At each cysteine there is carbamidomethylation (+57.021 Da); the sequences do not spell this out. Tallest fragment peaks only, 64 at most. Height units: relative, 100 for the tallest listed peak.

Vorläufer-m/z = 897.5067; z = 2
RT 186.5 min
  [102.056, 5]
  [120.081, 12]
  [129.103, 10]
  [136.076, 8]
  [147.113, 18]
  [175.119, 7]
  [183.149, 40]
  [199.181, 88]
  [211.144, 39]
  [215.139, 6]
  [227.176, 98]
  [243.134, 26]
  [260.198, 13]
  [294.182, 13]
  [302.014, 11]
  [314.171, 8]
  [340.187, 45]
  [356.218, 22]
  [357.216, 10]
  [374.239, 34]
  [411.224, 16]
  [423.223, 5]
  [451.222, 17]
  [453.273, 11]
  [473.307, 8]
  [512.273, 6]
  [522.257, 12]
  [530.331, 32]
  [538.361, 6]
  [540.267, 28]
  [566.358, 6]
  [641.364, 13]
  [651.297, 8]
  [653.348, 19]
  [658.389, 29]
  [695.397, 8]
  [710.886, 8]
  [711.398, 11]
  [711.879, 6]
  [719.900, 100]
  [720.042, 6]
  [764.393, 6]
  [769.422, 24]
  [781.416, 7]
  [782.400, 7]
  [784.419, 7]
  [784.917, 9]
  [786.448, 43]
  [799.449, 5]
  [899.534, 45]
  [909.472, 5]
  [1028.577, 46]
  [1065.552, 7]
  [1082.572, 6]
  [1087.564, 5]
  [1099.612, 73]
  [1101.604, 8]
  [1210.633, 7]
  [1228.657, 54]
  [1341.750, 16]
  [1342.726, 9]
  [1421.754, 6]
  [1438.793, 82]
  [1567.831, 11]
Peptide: LLEPLEAEIQQGVNLK
Probability correct: 99%
Modifications: none
Formula: C80H136N20O26
Precursor error: +3.0 ppm
Intensity explained: 85%
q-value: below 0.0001
Source protein: Dystrophin (DMD, P11532)
Protein positions: 1793-1808
Taxon: Homo sapiens
Neutral mass: 1792.999 Da
Residues the ladder does not order: none
Labelled peaks: y13²⁺ = 719.900, b2 = 227.176, a2 = 199.181, y13 = 1438.793, y10 = 1099.612, y11 = 1228.657, y9 = 1028.577, int(LEP) = 340.187, y8 = 899.534, y7 = 786.448, int(PL-CO) = 183.149, int(PL) = 211.144, y3 = 374.239, y5 = 530.331, y6 = 658.389, int(PLEAE) = 540.267, int(LE) = 243.134, y7-NH3 = 769.422, b3 = 356.218, int(PLEAEI) = 653.348, y1 = 147.113, int(PLEA) = 411.224, y12 = 1341.750, y6-NH3 = 641.364, y2 = 260.198, y14 = 1567.831, b4 = 453.273, y1-H2O = 129.103, y3-NH3 = 357.216, y14²⁺+i = 784.917, int(LEA) = 314.171, b6 = 695.397, y4 = 473.307, y14²⁺ = 784.419, y13-NH3 = 1421.754, int(LE-CO) = 215.139, b5 = 566.358, a5 = 538.361, imm. E = 102.056

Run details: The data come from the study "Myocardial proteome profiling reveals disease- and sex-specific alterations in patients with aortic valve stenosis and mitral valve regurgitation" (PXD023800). This one is from Homo sapiens. Sample details: run type: pooled QC; method: Q Exactive HF-X, label-free data-dependent acquisition, unfractionated. The proteins were cleaved with trypsin. Fragmentation method: HCD.